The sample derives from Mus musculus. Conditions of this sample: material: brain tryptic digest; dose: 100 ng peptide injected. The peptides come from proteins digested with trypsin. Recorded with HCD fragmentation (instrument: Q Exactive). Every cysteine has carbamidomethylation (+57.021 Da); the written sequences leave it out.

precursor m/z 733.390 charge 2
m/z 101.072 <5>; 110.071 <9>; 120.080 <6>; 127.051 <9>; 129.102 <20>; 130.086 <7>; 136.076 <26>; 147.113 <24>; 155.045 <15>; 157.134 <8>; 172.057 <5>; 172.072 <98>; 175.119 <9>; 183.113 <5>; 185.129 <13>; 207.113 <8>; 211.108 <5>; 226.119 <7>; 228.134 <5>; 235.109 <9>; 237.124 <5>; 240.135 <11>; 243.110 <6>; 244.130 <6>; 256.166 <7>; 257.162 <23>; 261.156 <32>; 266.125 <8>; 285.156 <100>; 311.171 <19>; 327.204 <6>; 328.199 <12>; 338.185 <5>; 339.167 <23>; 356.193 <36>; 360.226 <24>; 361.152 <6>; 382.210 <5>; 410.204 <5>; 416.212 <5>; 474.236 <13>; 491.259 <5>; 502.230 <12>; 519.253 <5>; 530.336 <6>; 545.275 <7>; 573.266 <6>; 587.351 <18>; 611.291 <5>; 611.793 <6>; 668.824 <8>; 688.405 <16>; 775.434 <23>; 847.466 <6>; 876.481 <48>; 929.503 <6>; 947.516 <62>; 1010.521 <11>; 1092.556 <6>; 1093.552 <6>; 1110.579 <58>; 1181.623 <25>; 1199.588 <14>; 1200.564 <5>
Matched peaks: y1-H2O = 129.102; y1-NH3 = 130.086; imm Y = 136.076; y1 = 147.113; b2-NH3 = 155.045; int(LA-CO) = 157.134; b2 = 172.072; int(LA) = 185.129; int(AY-CO) = 207.113; int(NL) = 228.134; int(AY) = 235.109; y2-NH3 = 244.130; a3 = 257.162; y2 = 261.156; b3 = 285.156; int(IVN) = 327.204; a4 = 328.199; b4-H2O = 338.185; b4-NH3 = 339.167; b4 = 356.193; y3 = 360.226; a5 = 491.259; b5-NH3 = 502.230; b5 = 519.253; y5 = 530.336; b6-NH3 = 573.266; y6 = 587.351; y7 = 688.405; y8 = 775.434; y9 = 876.481; y10-H2O = 929.503; y10 = 947.516; y11-NH3 = 1093.552; y11 = 1110.579; y12 = 1181.623
Putative peptide: GNLAYATSTGGIVNK
Posterior probability: 99%
Other possibilities: n/a
Modifications: none; Formula: C63H104N18O22; Monoisotopic mass: 1464.7573 Da; Bonds covered: 12 of 14; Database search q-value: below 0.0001; From protein: Isoaspartyl peptidase/L-asparaginase (Asrgl1, Q8C0M9); Observed mass: 1464.765 Da; Order not fixed by the main ion series: G1-N2, G11-I12